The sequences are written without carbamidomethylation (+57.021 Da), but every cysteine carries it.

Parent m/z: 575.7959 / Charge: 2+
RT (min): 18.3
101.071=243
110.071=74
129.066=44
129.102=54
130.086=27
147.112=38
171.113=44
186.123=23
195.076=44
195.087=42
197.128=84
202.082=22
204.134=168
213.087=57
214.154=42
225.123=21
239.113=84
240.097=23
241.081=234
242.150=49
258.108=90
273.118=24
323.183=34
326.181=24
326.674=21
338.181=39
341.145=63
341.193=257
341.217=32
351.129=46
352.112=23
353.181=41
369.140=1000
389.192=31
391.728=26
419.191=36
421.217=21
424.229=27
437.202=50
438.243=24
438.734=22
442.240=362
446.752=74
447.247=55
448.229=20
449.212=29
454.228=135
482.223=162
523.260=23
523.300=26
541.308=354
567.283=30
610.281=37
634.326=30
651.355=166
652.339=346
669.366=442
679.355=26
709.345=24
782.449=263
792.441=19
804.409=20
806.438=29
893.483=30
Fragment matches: 101.071 is imm(Q) | 110.071 is imm(H) | 129.102 is y1-H2O+ | 130.086 is y1-NH3+ | 147.112 is y1+ | 186.123 is y2-H2O+ | 195.087 is int. HG | 204.134 is y2+ | 213.087 is a2+ | 214.154 is int. QI-CO | 239.113 is int. TH | 240.097 is int. EQ-H2O | 241.081 is b2+ | 242.150 is int. QI | 258.108 is int. EQ | 323.183 is y3-H2O+ | 326.181 is y6-H2O++ | 326.674 is y6-NH3++ | 338.181 is int. VTH | 341.145 is a3+ | 341.193 is y3+ | 341.217 is int. IQV | 351.129 is b3-H2O+ | 352.112 is b3-NH3+ | 369.140 is b3+ | 391.728 is y7++ | 424.229 is y4-H2O+ | 442.240 is y4+ | 446.752 is y8-H2O++ | 447.247 is y8-NH3++ | 454.228 is a4+ | 482.223 is b4+ | 523.300 is y5-H2O+ | 541.308 is y5+ | 567.283 is precursor-NH3++ | 610.281 is b5+ | 651.355 is y6-H2O+ | 652.339 is y6-NH3+ | 669.366 is y6+ | 709.345 is b6+ | 782.449 is y7+ | 893.483 is y8-NH3+
Call: [Gln->pyro-Glu]-QEQIQVTHGK
How sure: high, 99%
Modifications: cyclisation to pyroglutamate on the N-terminus | Molecular formula: C49H79N15O17 | Backbone bonds with an ion: 8 of 9 | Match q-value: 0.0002 | From protein: Titin (TTN, Q8WZ42) | Residues: 683-692 | Taxon: Homo sapiens | Neutral mass: 1149.577 Da | Stretches of unproven order: Q1-E2

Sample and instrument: Source organism: Homo sapiens. Sample conditions: material: right atrium biopsy; clinical group: mitral valve regurgitation; fraction: 3. The digestion used trypsin. Data were collected with HCD fragmentation on Q Exactive.